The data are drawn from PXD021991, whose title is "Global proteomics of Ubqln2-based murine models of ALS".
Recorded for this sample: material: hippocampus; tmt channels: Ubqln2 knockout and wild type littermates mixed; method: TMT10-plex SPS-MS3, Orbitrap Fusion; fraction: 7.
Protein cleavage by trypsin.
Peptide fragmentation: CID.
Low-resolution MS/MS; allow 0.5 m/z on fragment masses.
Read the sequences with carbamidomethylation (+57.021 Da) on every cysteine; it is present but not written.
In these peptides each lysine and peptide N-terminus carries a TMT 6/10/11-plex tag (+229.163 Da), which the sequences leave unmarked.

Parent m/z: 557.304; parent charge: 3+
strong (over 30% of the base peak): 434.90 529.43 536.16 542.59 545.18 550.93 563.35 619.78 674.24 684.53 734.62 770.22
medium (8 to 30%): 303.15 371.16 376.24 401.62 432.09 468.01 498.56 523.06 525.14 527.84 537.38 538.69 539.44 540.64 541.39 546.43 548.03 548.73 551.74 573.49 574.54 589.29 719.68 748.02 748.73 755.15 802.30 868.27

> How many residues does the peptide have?
It contains 13 residues.

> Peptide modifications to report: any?
No reportable modification.

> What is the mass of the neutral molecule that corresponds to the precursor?
Mass (neutral) 1668.890 Da, computed as (m/z − 1.00728) × 3.

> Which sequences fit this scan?
DALPELQELEAGR
Reliability: 0.99
Lower-ranked matches: none found

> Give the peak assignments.
545.18  y5
619.78  b9²⁺
434.90  b6²⁺
684.53  b10²⁺
563.35  b8²⁺
674.24  y6
432.09  y4
802.30  y7
303.15  y3
401.62  y7²⁺

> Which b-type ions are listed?
b6, b8, b9 and b10.

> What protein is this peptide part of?
Ribosome biogenesis protein SLX9 homolog (Slx9, P58468, Mus musculus), residues 137 to 149.